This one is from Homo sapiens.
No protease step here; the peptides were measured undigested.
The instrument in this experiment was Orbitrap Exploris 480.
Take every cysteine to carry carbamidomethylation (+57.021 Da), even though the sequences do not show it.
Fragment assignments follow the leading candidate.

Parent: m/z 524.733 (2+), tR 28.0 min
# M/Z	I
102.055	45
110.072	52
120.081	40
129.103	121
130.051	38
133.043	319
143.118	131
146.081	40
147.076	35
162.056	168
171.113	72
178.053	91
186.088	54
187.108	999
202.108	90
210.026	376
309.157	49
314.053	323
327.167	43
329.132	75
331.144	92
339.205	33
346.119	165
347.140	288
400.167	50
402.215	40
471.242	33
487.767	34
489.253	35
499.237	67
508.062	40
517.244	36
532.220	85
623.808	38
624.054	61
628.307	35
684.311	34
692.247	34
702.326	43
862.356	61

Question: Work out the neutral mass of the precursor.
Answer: Neutral mass: 1047.451 Da; formula: (m/z − 1.00728) × 2.

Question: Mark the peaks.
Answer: {"187.108": "y2", "133.043": "imm. C(cam)", "347.140": "y3", "346.119": "internal GQC", "143.118": "a2", "331.144": "b3", "532.220": "y5", "171.113": "b2", "499.237": "b5-18", "862.356": "b8", "186.088": "internal GQ", "400.167": "b4-18", "702.326": "b7", "517.244": "b5", "489.253": "a5", "684.311": "b7-18"}

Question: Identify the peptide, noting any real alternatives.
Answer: {"GLCSVGQCPA": "firm, 99%"}